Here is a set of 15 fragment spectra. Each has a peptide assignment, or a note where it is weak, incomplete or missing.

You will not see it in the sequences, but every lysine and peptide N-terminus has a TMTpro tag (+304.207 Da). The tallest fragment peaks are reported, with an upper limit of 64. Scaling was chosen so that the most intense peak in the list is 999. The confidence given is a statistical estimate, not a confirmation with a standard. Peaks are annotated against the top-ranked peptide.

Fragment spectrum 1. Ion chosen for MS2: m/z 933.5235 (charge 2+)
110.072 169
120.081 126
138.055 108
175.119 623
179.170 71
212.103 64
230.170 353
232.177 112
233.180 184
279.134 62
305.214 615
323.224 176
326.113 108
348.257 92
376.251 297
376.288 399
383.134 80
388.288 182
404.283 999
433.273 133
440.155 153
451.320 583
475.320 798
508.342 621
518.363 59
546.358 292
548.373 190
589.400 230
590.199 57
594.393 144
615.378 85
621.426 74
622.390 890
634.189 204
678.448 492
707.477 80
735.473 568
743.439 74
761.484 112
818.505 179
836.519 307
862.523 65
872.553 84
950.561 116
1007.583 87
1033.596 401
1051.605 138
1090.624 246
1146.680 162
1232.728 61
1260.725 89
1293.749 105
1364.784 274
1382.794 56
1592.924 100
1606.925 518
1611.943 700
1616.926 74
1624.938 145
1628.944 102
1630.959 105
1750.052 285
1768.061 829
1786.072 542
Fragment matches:
451.320 → y1
508.342 → y2
621.426 → y3
678.448 → y4
404.283 → b1
475.320 → b2
622.390 → b3
735.473 → b4
836.519 → b5
950.561 → b7
1007.583 → b8
761.484 → y5-H3PO4
1033.596 → y9-H3PO4
1146.680 → y10-H3PO4
1293.749 → y11-H3PO4
1364.784 → y12-H3PO4
818.505 → b5-H2O
1090.624 → b9-H3PO4
1260.725 → b11-H3PO4
376.288 → a1
594.393 → a3
707.477 → a4
120.081 → immonium F
305.214 → intact tag
Assignment: VAFITGGGT[+79.9663]GLGK, 0.95; or VAFIT[+79.9663]GGGTGLGK, 0.05
The site of the modification is ambiguous.
Molecular formula: C69[13C]14H139N16[15N]4O25P; Share of listed intensity explained: 52%; Species: Homo sapiens

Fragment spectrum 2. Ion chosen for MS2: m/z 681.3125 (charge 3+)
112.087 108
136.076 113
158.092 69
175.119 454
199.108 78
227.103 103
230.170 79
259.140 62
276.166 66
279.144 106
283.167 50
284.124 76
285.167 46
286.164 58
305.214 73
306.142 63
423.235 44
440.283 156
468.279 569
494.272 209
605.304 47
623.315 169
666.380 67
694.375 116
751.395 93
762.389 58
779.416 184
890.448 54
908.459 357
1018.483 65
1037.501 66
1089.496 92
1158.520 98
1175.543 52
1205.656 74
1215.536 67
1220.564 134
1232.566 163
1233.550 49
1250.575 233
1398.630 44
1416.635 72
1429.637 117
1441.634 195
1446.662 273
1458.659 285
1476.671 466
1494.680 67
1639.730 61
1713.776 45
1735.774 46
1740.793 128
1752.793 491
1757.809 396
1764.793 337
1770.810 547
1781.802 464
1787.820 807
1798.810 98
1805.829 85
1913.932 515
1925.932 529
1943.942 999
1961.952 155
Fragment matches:
175.119 → y1
276.166 → y2
423.235 → y3
494.272 → y4
623.315 → y5
779.416 → y6
908.459 → y7
1037.501 → y8
468.279 → b1
694.375 → b3
751.395 → b4
158.092 → y1-NH3
259.140 → y2-NH3
605.304 → y5-H2O
762.389 → y6-NH3
890.448 → y7-H2O
1250.575 → y11-H3PO4
1476.671 → y13-H3PO4
440.283 → a1
666.380 → a3
284.124 → PEG internal
112.087 → immonium R-NH3
136.076 → immonium Y
305.214 → intact tag
Assignment: YPEGS[+79.9663]SEEREAFTR, 0.55; or YPEGSS[+79.9663]EEREAFTR, 0.40
The site of the modification is ambiguous.
Species: Homo sapiens

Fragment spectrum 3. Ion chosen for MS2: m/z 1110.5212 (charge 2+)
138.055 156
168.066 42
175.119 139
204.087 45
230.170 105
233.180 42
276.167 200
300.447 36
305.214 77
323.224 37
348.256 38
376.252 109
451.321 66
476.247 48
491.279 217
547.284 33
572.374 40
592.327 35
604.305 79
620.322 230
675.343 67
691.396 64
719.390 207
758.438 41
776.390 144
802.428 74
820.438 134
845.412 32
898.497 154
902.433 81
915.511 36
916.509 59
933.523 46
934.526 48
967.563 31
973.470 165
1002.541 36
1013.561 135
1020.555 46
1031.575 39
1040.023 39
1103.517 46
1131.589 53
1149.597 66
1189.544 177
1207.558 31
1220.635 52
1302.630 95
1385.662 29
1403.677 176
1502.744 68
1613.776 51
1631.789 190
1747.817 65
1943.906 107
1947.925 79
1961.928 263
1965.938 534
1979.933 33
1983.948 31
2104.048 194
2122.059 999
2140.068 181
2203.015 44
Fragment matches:
175.119 → y1
276.167 → y2
476.247 → y4
547.284 → y5
604.305 → y6
675.343 → y7
776.390 → y8
376.252 → b1
491.279 → b2
620.322 → b3
719.390 → b4
820.438 → b5
933.523 → b6
1020.555 → b7
1149.597 → b8
1220.635 → b9
845.412 → y9-H3PO4
902.433 → y10-H3PO4
973.470 → y11-H3PO4
1189.544 → y13-H3PO4
1302.630 → y14-H3PO4
1403.677 → y15-H3PO4
1502.744 → y16-H3PO4
1631.789 → y17-H3PO4
802.428 → b5-H2O
915.511 → b6-H2O
1002.541 → b7-H2O
1131.589 → b8-H2O
348.256 → a1
592.327 → a3
691.396 → a4
305.214 → intact tag
934.526 → b6 isotope
Assignment: ADEVTLSEAGS[+79.9663]TAGAAETR, 0.95
Molecular formula: C81[13C]7H148N23[15N]2O39P; Share of listed intensity explained: 46%; Species: Homo sapiens

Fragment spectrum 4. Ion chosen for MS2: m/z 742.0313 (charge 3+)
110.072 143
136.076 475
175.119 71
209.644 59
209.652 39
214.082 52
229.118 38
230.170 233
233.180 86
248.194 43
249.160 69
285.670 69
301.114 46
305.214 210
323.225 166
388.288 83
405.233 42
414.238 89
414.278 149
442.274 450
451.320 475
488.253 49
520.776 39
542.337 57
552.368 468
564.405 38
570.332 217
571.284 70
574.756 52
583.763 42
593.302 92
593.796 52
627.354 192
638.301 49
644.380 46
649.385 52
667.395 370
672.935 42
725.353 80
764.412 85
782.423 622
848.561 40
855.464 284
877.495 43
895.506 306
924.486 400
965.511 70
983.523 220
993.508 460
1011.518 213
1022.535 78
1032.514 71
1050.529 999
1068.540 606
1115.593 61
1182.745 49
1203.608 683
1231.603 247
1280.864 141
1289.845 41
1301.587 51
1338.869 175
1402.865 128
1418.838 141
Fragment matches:
451.320 → y1
552.368 → y2
667.395 → y3
782.423 → y4
895.506 → y5
1115.593 → y7
442.274 → b1
570.332 → b2
285.670 → b2(2+)
627.354 → b3
855.464 → b5
583.763 → b8(2+)
649.385 → y3-H2O
764.412 → y4-H2O
877.495 → y5-H2O
593.302 → y8-NH3(2+)
725.353 → b4-NH3
924.486 → b6-H3PO4
1011.518 → b7-H3PO4
1068.540 → b8-H3PO4
574.756 → b8-H2O(2+)
1231.603 → b9-H3PO4
414.278 → a1
542.337 → a2
229.118 → DL internal
301.114 → QGD internal
110.072 → immonium H
136.076 → immonium Y
305.214 → intact tag
Assignment: HQGDLS[+79.9663]SGYLDDTK, 0.60; or HQGDLSS[+79.9663]GYLDDTK, 0.40
The site of the modification is ambiguous.
Species: Homo sapiens

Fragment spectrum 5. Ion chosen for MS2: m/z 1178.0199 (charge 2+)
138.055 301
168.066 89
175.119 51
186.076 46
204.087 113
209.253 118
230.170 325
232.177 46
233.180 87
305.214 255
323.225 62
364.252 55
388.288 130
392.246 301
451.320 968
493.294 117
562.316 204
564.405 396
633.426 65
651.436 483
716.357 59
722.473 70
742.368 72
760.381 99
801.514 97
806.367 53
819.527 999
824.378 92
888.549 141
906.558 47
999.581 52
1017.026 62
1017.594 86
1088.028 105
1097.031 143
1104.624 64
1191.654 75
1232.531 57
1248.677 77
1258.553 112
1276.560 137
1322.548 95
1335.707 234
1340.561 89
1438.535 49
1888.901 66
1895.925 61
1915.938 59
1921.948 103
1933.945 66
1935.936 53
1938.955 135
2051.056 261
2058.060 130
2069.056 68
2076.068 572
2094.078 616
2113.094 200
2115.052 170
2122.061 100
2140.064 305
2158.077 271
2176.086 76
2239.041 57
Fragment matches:
451.320 → y1
564.405 → y2
651.436 → y3
722.473 → y4
819.527 → y5
392.246 → b1
493.294 → b2
633.426 → y3-H2O
801.514 → y5-H2O
888.549 → y6-H3PO4
1017.594 → y7-H3PO4
1104.624 → y8-H3PO4
1191.654 → y9-H3PO4
1248.677 → y10-H3PO4
1335.707 → y11-H3PO4
562.316 → b3-H3PO4
824.378 → b5-H3PO4
1438.535 → b11-H3PO4
364.252 → a1
305.214 → intact tag
Assignment: STS[+79.9663]M[+15.9949]DSGSSES[+79.9663]PASLK, 0.80; or STS[+79.9663]M[+15.9949]DSGSS[+79.9663]ESPASLK, 0.15
The site of the modification is ambiguous.
Species: Homo sapiens

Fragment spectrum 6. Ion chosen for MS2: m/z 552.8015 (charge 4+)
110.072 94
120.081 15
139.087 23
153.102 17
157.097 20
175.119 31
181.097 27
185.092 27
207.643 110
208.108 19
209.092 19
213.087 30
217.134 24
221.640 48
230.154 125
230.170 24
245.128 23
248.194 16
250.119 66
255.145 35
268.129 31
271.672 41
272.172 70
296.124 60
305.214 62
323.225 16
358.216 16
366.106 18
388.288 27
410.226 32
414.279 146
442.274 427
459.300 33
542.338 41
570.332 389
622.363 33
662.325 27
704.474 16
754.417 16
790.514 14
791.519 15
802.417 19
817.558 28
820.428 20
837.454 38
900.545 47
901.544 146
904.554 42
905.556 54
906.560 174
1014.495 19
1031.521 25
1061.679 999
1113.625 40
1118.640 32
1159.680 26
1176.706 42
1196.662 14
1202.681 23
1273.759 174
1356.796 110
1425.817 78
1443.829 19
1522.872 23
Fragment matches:
175.119 → y1
272.172 → y2
704.474 → y3
817.558 → y4
1061.679 → y6
1176.706 → y7
1273.759 → y8
442.274 → b1
221.640 → b1(2+)
570.332 → b2
754.417 → b4
255.145 → y2-NH3
1159.680 → y7-NH3
1356.796 → y9-H3PO4
1443.829 → y10-H3PO4
837.454 → b5-H3PO4
414.279 → a1
542.338 → a2
157.097 → PS-CO internal
185.092 → PS internal
213.087 → PD internal
217.134 → PF-CO internal
245.128 → PF internal
358.216 → PFL internal
366.106 → PST[+79.9663] internal
790.514 → PFLK internal
110.072 → immonium H
120.081 → immonium F
305.214 → intact tag
Assignment: HQPST[+79.9663]PDPFLKPR, 0.98
Molecular formula: C85[13C]14H157N22[15N]4O28P; Share of listed intensity explained: 66%; Species: Homo sapiens

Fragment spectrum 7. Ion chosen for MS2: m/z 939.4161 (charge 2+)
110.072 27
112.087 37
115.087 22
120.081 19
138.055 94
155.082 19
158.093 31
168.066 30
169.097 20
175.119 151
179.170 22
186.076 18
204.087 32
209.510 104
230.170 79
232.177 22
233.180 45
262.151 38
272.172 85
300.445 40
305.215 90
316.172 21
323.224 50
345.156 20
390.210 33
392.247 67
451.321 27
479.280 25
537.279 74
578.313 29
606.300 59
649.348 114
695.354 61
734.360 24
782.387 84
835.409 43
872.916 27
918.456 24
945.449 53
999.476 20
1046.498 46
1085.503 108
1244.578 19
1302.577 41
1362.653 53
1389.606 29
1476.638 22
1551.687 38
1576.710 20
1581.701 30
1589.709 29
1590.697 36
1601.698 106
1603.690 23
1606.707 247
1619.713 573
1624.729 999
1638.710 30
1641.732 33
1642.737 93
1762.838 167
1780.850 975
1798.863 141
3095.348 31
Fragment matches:
175.119 → y1
262.151 → y2
390.210 → y3
537.279 → y4
392.247 → b1
479.280 → b2
695.354 → b4
782.387 → b5
945.449 → b6
1046.498 → b7
158.093 → y1-NH3
606.300 → y5-H3PO4
734.360 → y6-H3PO4
835.409 → y7-H3PO4
1085.503 → y9-H3PO4
112.087 → immonium R-NH3
120.081 → immonium F
305.215 → intact tag
Assignment: SSSESYTQS[+79.9663]FQSR, 0.99
Molecular formula: C69[13C]7H118N19[15N]2O32P; Share of listed intensity explained: 18%; Species: Homo sapiens

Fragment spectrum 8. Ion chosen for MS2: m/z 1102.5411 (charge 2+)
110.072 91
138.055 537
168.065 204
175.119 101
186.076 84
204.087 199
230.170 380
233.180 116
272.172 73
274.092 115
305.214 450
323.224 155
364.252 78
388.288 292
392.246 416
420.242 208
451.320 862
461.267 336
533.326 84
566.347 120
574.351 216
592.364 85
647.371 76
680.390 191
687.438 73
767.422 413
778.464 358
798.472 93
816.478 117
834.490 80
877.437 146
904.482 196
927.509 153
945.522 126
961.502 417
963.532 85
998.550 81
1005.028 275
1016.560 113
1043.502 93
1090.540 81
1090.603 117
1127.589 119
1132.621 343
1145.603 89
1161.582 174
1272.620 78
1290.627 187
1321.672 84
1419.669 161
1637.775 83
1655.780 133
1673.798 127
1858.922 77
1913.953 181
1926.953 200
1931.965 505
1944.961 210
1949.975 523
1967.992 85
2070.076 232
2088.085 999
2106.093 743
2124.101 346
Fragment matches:
451.320 → y1
566.347 → y2
680.390 → y3
767.422 → y4
904.482 → y5
961.502 → y6
1090.540 → y7
1161.582 → y8
1290.627 → y9
1419.669 → y10
392.246 → b1
1043.502 → b6
1272.620 → y9-H2O
461.267 → b2-H3PO4
574.351 → b3-H3PO4
687.438 → b4-H3PO4
816.478 → b5-H3PO4
945.522 → b6-H3PO4
1016.560 → b7-H3PO4
1145.603 → b8-H3PO4
1655.780 → b13-H3PO4
364.252 → a1
110.072 → immonium H
305.214 → intact tag
Assignment: SS[+79.9663]LLEEAEGHSNDK, 0.95
Molecular formula: C77[13C]14H149N20[15N]4O36P; Share of listed intensity explained: 37%; Species: Homo sapiens

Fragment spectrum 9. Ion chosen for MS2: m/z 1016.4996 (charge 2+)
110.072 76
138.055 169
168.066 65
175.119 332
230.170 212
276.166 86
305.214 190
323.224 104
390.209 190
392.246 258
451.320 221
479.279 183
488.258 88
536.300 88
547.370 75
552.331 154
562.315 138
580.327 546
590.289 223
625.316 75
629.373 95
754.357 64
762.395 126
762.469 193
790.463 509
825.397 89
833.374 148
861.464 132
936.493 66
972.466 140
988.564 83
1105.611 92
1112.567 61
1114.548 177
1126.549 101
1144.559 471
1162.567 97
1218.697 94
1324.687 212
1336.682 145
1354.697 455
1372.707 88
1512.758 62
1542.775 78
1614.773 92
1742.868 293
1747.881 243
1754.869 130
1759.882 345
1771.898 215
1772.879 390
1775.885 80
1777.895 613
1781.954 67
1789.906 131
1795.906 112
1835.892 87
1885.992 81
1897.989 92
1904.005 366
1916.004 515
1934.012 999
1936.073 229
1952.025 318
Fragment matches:
175.119 → y1
276.166 → y2
390.209 → y3
590.289 → y5
392.246 → b1
479.279 → b2
580.327 → b3
790.463 → b5
988.564 → b7
833.374 → y8-H3PO4
1144.559 → y11-H3PO4
1354.697 → y13-H3PO4
1542.775 → y15-H3PO4
562.315 → b3-H2O
552.331 → a3
762.469 → a5
305.214 → intact tag
Assignment: SSTPLPTISSS[+79.9663]AENTR, 0.40; or SSTPLPTIS[+79.9663]SSAENTR, 0.40; or SSTPLPTISS[+79.9663]SAENTR, 0.20
The site of the modification is ambiguous.
Species: Homo sapiens

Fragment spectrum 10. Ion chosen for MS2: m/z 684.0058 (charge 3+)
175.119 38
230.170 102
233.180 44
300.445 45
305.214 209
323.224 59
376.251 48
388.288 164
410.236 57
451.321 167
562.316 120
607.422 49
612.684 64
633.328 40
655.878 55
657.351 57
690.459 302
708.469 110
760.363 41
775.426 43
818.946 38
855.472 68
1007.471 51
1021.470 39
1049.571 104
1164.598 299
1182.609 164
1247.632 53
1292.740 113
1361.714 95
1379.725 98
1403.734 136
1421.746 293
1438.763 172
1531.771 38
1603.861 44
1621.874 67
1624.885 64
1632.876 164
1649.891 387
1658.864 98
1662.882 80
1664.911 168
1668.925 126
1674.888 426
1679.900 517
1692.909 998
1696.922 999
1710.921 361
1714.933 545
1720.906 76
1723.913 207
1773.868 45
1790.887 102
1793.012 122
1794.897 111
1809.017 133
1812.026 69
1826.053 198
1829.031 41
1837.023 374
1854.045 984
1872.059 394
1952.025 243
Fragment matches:
451.321 → y1
607.422 → y2
376.251 → b1
562.316 → b3
410.236 → b5(2+)
690.459 → y3-H3PO4
1049.571 → b7-H3PO4
1164.598 → b8-H3PO4
305.214 → intact tag
Assignment: AGETRFT[+79.9663]DT[+79.9663]RK, 0.80; or AGET[+79.9663]RFTDT[+79.9663]RK, 0.10
The site of the modification is ambiguous.
Species: Homo sapiens

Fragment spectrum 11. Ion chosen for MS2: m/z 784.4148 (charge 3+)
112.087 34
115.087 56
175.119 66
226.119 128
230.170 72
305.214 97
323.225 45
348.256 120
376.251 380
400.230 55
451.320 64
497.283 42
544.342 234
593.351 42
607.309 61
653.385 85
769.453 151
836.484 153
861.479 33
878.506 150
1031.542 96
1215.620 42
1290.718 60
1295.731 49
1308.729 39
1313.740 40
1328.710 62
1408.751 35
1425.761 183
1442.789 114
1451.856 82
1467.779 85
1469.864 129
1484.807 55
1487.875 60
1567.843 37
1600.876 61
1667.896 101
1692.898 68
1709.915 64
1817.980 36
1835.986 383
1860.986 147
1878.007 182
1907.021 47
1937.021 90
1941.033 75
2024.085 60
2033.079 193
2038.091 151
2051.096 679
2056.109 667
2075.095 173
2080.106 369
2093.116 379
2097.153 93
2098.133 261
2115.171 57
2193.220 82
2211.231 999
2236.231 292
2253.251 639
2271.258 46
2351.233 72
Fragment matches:
175.119 → y1
400.230 → y3
653.385 → y5
376.251 → b1
544.342 → b3
769.453 → b5
878.506 → y7-H3PO4
1484.807 → y13-H3PO4
1709.915 → y15-H3PO4
1878.007 → y17-H3PO4
1600.876 → b13-H3PO4
348.256 → a1
2351.233 → parent
112.087 → immonium R-NH3
305.214 → intact tag
Assignment: APAPQPPSLPDRS[+79.9663]PRPQR, 0.90
Molecular formula: C93[13C]7H165N30[15N]2O31P; Share of listed intensity explained: 19%; Species: Homo sapiens

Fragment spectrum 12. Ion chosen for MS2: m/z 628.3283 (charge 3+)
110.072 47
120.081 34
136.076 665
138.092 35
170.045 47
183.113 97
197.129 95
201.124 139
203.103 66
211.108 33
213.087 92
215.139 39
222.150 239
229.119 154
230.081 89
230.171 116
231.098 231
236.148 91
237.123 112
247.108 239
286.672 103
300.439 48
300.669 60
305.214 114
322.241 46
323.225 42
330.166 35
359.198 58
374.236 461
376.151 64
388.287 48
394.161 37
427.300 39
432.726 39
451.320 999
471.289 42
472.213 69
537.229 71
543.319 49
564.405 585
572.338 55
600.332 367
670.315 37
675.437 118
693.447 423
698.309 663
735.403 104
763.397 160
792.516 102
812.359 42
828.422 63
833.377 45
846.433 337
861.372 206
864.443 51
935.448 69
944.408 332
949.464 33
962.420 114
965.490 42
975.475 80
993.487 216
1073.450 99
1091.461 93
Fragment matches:
451.320 → y1
564.405 → y2
693.447 → y3
792.516 → y4
472.213 → b1
698.309 → b3
861.372 → b4
962.420 → b5
1091.461 → b6
675.437 → y3-H2O
471.289 → b2-H3PO4
600.332 → b3-H3PO4
763.397 → b4-H3PO4
864.443 → b5-H3PO4
944.408 → b5-H2O
993.487 → b6-H3PO4
1073.450 → b6-H2O
670.315 → a3
833.377 → a4
201.124 → EV-CO internal
203.103 → TE-CO internal
211.108 → EV-H2O internal
213.087 → TE-H2O internal
229.119 → EV internal
231.098 → TE internal
330.166 → TEV internal
376.151 → EYT-H2O internal
394.161 → EYT internal
136.076 → immonium Y
305.214 → intact tag
Assignment: S[+79.9663]PEYTEVELK, 0.99
Molecular formula: C69[13C]14H134N13[15N]4O29P; Share of listed intensity explained: 67%; Species: Homo sapiens

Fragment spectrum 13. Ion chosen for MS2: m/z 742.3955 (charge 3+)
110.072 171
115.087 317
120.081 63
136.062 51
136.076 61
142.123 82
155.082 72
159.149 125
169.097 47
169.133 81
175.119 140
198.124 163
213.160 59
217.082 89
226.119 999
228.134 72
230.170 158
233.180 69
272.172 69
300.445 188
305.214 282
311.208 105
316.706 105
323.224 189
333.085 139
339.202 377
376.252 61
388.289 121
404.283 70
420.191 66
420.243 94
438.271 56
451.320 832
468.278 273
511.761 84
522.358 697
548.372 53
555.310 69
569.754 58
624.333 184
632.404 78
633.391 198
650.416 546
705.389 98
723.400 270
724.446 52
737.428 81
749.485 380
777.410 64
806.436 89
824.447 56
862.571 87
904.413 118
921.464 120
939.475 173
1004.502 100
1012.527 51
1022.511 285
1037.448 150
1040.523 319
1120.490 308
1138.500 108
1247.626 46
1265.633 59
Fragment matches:
451.320 → y1
522.358 → y2
650.416 → y3
749.485 → y4
862.571 → y5
468.278 → b1
555.310 → b2
1037.448 → b6
1138.500 → b7
632.404 → y3-H2O
633.391 → y3-NH3
624.333 → b3-H3PO4
723.400 → b4-H3PO4
824.447 → b5-H3PO4
904.413 → b5-H2O
939.475 → b6-H3PO4
1040.523 → b7-H3PO4
1120.490 → b7-H2O
1265.633 → b9-H3PO4
198.124 → PQ-CO internal
213.160 → IV internal
217.082 → TD internal
226.119 → PQ internal
228.134 → VQ internal
339.202 → PQI internal
438.271 → PQIV internal
136.076 → immonium Y
305.214 → intact tag
Assignment: YSS[+79.9663]VTDTPQIVQAK, 0.95
Molecular formula: C83[13C]14H160N19[15N]4O33P; Share of listed intensity explained: 65%; Species: Homo sapiens

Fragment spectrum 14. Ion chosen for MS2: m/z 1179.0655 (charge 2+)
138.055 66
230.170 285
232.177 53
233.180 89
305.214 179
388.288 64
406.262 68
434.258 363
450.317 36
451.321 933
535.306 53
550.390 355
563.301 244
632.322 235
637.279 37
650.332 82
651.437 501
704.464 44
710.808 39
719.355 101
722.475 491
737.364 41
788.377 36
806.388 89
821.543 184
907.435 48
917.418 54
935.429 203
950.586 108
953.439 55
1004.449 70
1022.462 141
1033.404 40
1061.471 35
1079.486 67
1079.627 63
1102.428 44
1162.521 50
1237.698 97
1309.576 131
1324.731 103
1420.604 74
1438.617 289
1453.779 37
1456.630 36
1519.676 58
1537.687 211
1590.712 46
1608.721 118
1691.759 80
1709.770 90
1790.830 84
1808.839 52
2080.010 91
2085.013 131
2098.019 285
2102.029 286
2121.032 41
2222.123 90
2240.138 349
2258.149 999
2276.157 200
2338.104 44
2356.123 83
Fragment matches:
451.321 → y1
550.390 → y2
651.437 → y3
722.475 → y4
821.543 → y5
950.586 → y6
1079.627 → y7
1237.698 → y9
1324.731 → y10
1453.779 → y11
434.258 → b1
563.301 → b2
650.332 → b3
737.364 → b4
1033.404 → b6
704.464 → y4-H2O
953.439 → y15-H2O(2+)
632.322 → b3-H2O
719.355 → b4-H2O
806.388 → b5-H3PO4
935.429 → b6-H3PO4
1022.462 → b7-H3PO4
1102.428 → b7-H2O
1079.486 → b8-H3PO4
1309.576 → b10-H3PO4
1438.617 → b11-H3PO4
1537.687 → b12-H3PO4
1608.721 → b13-H3PO4
1709.770 → b14-H3PO4
1808.839 → b15-H3PO4
406.262 → a1
535.306 → a2
305.214 → intact tag
Assignment: EESSS[+79.9663]ESGTEEVATVK, 0.95
Molecular formula: C82[13C]14H160N19[15N]4O42P; Share of listed intensity explained: 60%; Species: Homo sapiens

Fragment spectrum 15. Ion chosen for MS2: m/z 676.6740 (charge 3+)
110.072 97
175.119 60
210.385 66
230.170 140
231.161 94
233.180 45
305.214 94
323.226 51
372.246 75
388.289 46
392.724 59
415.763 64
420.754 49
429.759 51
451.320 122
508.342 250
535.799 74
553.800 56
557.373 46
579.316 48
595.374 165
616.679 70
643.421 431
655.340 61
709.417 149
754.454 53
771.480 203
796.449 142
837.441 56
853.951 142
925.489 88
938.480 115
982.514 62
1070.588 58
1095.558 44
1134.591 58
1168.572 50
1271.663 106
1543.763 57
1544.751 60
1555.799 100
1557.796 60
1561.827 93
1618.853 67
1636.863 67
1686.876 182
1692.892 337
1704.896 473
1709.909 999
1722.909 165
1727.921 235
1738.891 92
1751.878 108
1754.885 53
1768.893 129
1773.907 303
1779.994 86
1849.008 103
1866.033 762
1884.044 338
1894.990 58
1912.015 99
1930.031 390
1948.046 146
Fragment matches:
451.320 → y1
508.342 → y2
595.374 → y3
709.417 → y4
796.449 → y5
925.489 → y6
231.161 → b1(2+)
1095.558 → y8-CH4SO
557.373 → b2-NH3
643.421 → b3-H3PO4
771.480 → b4-H3PO4
938.480 → b5-H2O
429.759 → b5-H3PO4(2+)
1134.591 → b7-H3PO4
1168.572 → b7-CH4SO
655.340 → parent-CH4SO(3+)
305.214 → intact tag
Assignment: RLS[+79.9663]QSM[+15.9949]ESNSGK, 0.85; or RLSQS[+79.9663]M[+15.9949]ESNSGK, 0.15
The site of the modification is ambiguous.
Molecular formula: C67[13C]14H141N20[15N]4O31PS; Share of listed intensity explained: 24%; Species: Homo sapiens

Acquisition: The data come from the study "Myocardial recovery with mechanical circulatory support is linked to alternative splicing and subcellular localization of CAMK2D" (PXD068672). The sample under study is from Homo sapiens. The peptides result from digestion with trypsin. MS instrument: Q Exactive HF-X. Charge deconvolution was applied to those fragments whose charge was readable.